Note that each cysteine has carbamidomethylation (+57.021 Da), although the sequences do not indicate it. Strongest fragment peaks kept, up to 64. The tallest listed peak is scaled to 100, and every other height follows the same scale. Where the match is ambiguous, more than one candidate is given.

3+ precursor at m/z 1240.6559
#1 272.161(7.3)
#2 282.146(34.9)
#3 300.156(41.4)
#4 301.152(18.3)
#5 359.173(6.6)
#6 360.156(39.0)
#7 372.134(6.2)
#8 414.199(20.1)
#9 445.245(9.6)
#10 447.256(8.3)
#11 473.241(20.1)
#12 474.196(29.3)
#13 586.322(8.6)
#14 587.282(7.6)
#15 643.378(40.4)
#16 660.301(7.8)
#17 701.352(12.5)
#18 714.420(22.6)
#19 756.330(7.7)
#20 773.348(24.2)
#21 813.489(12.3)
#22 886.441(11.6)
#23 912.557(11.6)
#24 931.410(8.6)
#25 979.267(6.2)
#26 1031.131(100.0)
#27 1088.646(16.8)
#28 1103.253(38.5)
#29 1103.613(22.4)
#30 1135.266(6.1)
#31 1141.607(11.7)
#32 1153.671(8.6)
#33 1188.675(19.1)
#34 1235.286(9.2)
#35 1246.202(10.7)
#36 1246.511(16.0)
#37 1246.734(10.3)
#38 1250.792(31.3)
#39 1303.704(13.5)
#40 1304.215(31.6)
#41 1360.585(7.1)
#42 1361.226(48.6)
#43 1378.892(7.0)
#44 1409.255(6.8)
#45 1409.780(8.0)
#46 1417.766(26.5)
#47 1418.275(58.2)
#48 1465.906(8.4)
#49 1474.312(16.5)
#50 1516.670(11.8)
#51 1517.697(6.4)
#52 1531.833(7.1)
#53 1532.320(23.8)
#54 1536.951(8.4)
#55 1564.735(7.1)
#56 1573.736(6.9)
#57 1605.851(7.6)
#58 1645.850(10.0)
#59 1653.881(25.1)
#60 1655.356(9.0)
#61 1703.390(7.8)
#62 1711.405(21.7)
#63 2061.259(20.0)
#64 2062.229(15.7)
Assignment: [Acetyl]-ASVNPFDLLDDDAEDPSQIVASKPLKVVAPVQTAK, confident
Formula: C165H267N41O56
Intensity explained: 70%
Cleavages seen: 20 of 34
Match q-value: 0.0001
Stretches of unproven order: A1-V3, P5-F6, A13-E14, P16-V20, P24-K26, P30-V31, Q32-K35
Annotation: y4 (447.256), y6 (643.378), y7 (714.420), y8 (813.489), y9 (912.557), y12 (1250.792), y13 (1378.892), y14 (1465.906), y15 (1536.951), y20 (2061.259), y20 2+ (1031.131), y21 2+ (1088.646), y23 2+ (1188.675), y24 2+ (1246.202), y25 2+ (1303.704), y26 2+ (1361.226), y27 2+ (1417.766), y28 2+ (1474.312), y29 2+ (1531.833), y31 2+ (1653.881), b3 (300.156), b4 (414.199), b7 (773.348), b8 (886.441), y27-NH3 2+ (1409.255), b3-H2O (282.146), b7-NH3 (756.330), a3 (272.161), SVN internal (301.152), NPF internal (359.173), PFD internal (360.156), PFDL internal (473.241), PFDLL internal (586.322), PFDLLD internal (701.352), y25 2+ isotope (1304.215), y27 2+ isotope (1418.275)

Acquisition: Sample species: Arabidopsis thaliana. Co-immunoprecipitation with tagged NEXT complex subunits (ZCCHC8A, ZCCHC8B, RBM7) and SERRATE from Arabidopsis flowers was used to identify interaction partners, compared with control IPs in wild-type Col-0. The study tests whether SERRATE recruits the nuclear exosome targeting complex to degrade primary miRNA precursors. The proteins were cleaved with trypsin. Spectrometer: Q Exactive.